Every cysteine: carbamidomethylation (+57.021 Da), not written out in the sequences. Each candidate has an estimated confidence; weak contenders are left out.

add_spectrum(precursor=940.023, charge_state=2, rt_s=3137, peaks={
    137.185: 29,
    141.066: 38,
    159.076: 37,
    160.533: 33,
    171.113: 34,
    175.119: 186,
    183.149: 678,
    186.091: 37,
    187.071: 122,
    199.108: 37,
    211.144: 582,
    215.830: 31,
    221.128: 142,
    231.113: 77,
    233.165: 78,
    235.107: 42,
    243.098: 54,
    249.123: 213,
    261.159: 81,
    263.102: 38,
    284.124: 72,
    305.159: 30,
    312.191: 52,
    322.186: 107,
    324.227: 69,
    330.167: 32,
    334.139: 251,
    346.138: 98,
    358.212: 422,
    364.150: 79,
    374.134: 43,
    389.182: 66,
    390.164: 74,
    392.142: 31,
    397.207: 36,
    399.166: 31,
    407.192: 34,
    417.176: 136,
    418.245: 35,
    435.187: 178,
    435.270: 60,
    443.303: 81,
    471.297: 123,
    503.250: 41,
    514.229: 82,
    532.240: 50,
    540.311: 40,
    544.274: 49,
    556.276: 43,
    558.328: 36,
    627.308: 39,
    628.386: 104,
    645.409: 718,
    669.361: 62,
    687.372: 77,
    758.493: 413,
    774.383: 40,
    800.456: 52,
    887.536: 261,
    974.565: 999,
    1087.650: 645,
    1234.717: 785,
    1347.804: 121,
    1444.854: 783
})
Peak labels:
175.12 y1+ +R
322.19 y2+ +F
435.27 y3+ +L
645.41 y5+ +PL
758.49 y6+ +I
887.54 y7+ +E
974.57 y8+ +S
1087.65 y9+ +L
1234.72 y10+ +F
1347.80 y11+ +I
1444.85 y12+ +P
187.07 b2+ +AD
334.14 b3+ +F
435.19 b4+ +T
532.24 b5+ +P
305.16 y2-NH3+
418.25 y3-NH3+
628.39 y5-NH3+
417.18 b4-H2O+
514.23 b5-H2O+
627.31 b6-H2O+
774.38 b7-H2O+
159.08 a2+
407.19 a4+
171.11 int TP-CO
183.15 int PI-CO
199.11 int TP
211.14 int PI
221.13 int FT-CO
231.11 int FT-H2O
233.17 int IF-CO
235.11 int DF-CO
249.12 int FT
261.16 int IF
263.10 int DF
312.19 int TPI
324.23 int IPL
330.17 int LSE
346.14 int DFT-H2O
358.21 int PIF
364.15 int DFT
471.30 int PIFL
558.33 int PIFLS
687.37 int PIFLSE
Ranked matches:
1) ADFTPIFLSEIPLLFR 99%
Theoretical neutral mass: 1878.0291 Da; Cleavages seen: 13 of 15; Protein's organism: Echinococcus multilocularis; Order not fixed by the main ion series: A1-D2, P12-L13

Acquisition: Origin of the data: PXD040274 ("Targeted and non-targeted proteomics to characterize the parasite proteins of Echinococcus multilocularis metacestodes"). Taxonomy: Echinococcus multilocularis. Conditions of this sample: material: metacestode vesicle tissue; method: nanoLC C18, Q Exactive, data-dependent label-free. Digestion protease: trypsin. The fragments were produced by HCD.